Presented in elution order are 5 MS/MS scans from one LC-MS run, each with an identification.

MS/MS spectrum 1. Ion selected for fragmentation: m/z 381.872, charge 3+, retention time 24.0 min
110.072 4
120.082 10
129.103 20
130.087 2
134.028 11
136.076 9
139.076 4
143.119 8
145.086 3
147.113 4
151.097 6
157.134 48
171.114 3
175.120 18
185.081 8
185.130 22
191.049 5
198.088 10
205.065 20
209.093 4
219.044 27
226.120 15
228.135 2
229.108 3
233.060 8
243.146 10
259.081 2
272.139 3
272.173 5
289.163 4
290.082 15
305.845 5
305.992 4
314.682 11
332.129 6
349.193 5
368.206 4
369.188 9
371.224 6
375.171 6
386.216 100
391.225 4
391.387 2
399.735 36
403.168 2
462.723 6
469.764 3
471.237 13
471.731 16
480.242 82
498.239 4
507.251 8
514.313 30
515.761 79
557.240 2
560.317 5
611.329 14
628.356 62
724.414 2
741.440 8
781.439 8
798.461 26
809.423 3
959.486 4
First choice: LAC(cam)GLNKPNR with an M+1 precursor
Confidence: 90%
Runners-up: none in contention
Elemental formula: C47H83N17O14S | Taxon: Homo sapiens
Marked peaks: [(143.119, "int(GL-CO)"), (145.086, "y2++"), (157.134, "a2"), (171.114, "int(GL)"), (175.120, "y1"), (185.130, "b2"), (228.135, "int(LN)"), (243.146, "int(NK)"), (272.139, "y2-NH3"), (289.163, "y2"), (314.682, "y5++"), (368.206, "y3-H2O"), (369.188, "y3-NH3"), (371.224, "y6++"), (386.216, "y3"), (391.225, "y7-NH3++"), (399.735, "y7++"), (471.237, "y8-NH3++"), (514.313, "y4"), (611.329, "y5-NH3"), (628.356, "y5"), (724.414, "y6-NH3"), (741.440, "y6"), (781.439, "y7-NH3"), (798.461, "y7")]

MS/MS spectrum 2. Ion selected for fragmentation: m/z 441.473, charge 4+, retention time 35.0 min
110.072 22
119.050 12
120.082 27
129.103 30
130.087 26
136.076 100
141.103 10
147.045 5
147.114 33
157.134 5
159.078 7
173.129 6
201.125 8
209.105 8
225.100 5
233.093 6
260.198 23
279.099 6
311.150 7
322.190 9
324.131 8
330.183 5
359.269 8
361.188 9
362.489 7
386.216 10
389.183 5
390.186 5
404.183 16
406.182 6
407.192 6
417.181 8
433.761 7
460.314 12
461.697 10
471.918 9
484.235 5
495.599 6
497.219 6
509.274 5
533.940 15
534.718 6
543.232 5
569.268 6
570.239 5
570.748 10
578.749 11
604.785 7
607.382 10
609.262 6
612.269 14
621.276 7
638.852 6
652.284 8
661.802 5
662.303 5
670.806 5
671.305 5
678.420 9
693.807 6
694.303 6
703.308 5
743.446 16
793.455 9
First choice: YDAHKMSHDAFTVIK
Confidence: 99%
Runners-up: none in contention
Elemental formula: C79H119N21O23S | Taxon: Homo sapiens
Marked peaks: [(110.072, "imm. H"), (120.082, "imm. F"), (129.103, "y1-H2O"), (130.087, "y1-NH3"), (136.076, "imm. Y"), (147.114, "y1"), (173.129, "int(TV-CO)"), (201.125, "int(TV)"), (209.105, "int(AH)"), (225.100, "int(SH)"), (260.198, "y2"), (279.099, "b2"), (324.131, "int(DAH)"), (359.269, "y3"), (362.489, "b9+++"), (417.181, "b7++"), (460.314, "y4"), (471.918, "y12+++"), (484.235, "int(HKMS)"), (495.599, "y13+++"), (509.274, "y9++"), (533.940, "y14+++"), (534.718, "b9-NH3++"), (543.232, "b9++"), (570.239, "b10-NH3++"), (578.749, "b10++"), (607.382, "y5"), (652.284, "b11++"), (678.420, "y6"), (693.807, "b12-H2O++"), (694.303, "b12-NH3++"), (793.455, "y7")]

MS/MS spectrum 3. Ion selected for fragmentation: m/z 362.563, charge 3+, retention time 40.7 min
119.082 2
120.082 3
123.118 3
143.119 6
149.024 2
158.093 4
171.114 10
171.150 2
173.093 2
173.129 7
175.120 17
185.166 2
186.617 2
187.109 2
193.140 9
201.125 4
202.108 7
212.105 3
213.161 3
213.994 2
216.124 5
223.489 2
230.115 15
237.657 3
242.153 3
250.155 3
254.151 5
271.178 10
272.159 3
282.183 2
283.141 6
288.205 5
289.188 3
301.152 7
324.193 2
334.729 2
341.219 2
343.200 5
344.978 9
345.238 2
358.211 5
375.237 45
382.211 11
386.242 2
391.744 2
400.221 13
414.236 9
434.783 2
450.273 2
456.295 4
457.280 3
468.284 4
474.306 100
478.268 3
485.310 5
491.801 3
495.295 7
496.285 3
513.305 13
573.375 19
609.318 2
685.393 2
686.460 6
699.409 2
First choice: VATQLVVSIR
Confidence: 99%
Runners-up: none in contention
Elemental formula: C48H88N14O14 | Taxon: Homo sapiens
Marked peaks: [(143.119, "a2"), (158.093, "y1-NH3"), (171.114, "b2"), (173.093, "int(AT)"), (173.129, "int(SI-CO)"), (175.120, "y1"), (185.166, "int(LV-CO)"), (187.109, "int(VS)"), (201.125, "int(SI)"), (212.105, "int(TQ-H2O)"), (213.161, "int(LV)"), (230.115, "int(TQ)"), (237.657, "y4++"), (242.153, "int(QL)"), (254.151, "b3-H2O"), (271.178, "y2-NH3"), (272.159, "b3"), (283.141, "int(ATQ-H2O)"), (288.205, "y2"), (301.152, "int(ATQ)"), (334.729, "y6-H2O++"), (341.219, "int(QLV)"), (343.200, "int(TQL)"), (358.211, "y3-NH3"), (375.237, "y3"), (382.211, "b4-H2O"), (400.221, "b4"), (414.236, "int(ATQL)"), (456.295, "y4-H2O"), (457.280, "y4-NH3"), (474.306, "y4"), (485.310, "a5"), (495.295, "b5-H2O"), (496.285, "b5-NH3"), (513.305, "b5"), (573.375, "y5"), (686.460, "y6")]

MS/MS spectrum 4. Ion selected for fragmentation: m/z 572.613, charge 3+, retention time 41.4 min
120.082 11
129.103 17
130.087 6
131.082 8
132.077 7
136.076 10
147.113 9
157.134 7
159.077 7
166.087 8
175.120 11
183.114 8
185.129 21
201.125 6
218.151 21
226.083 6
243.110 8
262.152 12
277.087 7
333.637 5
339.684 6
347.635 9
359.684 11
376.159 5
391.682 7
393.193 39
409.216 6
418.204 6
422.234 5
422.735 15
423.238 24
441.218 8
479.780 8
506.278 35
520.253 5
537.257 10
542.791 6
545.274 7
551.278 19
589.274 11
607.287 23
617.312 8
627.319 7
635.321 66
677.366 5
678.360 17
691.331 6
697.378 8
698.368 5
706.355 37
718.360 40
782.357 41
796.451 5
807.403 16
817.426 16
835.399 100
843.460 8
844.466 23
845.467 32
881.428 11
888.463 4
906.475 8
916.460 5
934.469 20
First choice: YREASVEVM(ox)EIMSR
Confidence: 99%
Runners-up: none in contention
Elemental formula: C71H118N20O25S2 | Taxon: Homo sapiens
Marked peaks: [(131.082, "int(AS-CO)"), (136.076, "imm. Y"), (159.077, "int(AS)"), (175.120, "y1"), (262.152, "y2"), (277.087, "int(M(ox)E)"), (359.684, "y6-CH4SO++"), (391.682, "y6++"), (393.193, "y3"), (409.216, "y7-CH4SO++"), (418.204, "b7++"), (441.218, "y7++"), (506.278, "y4"), (520.253, "b4"), (551.278, "prec-CH4SO+++"), (589.274, "b5-H2O"), (607.287, "b5"), (617.312, "y5-H2O"), (635.321, "y5"), (678.360, "a6"), (706.355, "b6"), (718.360, "y6-CH4SO"), (782.357, "y6"), (807.403, "a7"), (817.426, "y7-CH4SO"), (835.399, "b7"), (881.428, "y7"), (906.475, "a8"), (916.460, "b8-H2O"), (934.469, "b8")]

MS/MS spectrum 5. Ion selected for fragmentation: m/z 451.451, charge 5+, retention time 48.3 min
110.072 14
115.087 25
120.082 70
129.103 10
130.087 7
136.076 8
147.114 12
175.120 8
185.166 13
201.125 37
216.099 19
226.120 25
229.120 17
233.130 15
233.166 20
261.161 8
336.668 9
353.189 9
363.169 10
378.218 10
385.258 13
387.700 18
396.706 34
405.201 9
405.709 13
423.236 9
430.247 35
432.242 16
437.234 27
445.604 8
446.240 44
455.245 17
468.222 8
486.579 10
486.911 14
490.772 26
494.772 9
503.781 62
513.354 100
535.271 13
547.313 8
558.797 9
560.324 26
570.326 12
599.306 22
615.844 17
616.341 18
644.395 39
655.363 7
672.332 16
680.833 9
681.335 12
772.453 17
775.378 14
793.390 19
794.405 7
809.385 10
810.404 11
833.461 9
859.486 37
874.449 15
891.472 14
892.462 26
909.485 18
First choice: QTLVSHGSVPQLFSQMPIRK
Confidence: 90%
Runners-up: none in contention
Elemental formula: C100H165N29O28S | Taxon: Homo sapiens
Marked peaks: [(110.072, "imm. H"), (120.082, "imm. F"), (129.103, "y1-H2O"), (130.087, "y1-NH3"), (147.114, "y1"), (216.099, "int(SQ)"), (226.120, "int(PQ)"), (233.166, "int(LF-CO)"), (261.161, "int(LF)"), (353.189, "b7-H2O++"), (363.169, "int(FSQ)"), (378.218, "y6-NH3++"), (396.706, "b8-H2O++"), (405.709, "b8++"), (430.247, "y7++"), (446.240, "b9-H2O++"), (455.245, "b9++"), (494.772, "b10-H2O++"), (503.781, "y8++"), (513.354, "y4"), (558.797, "b11-H2O++"), (560.324, "y9++"), (615.844, "y10-NH3++"), (616.341, "y10-NH3++ M+1"), (644.395, "y5"), (772.453, "y6"), (793.390, "b8-NH3"), (859.486, "y7"), (891.472, "b9-H2O"), (892.462, "b9-NH3"), (909.485, "b9")]

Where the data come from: Sampled organism(s): Homo sapiens. Digestion protease: trypsin. Fragmentation method: HCD.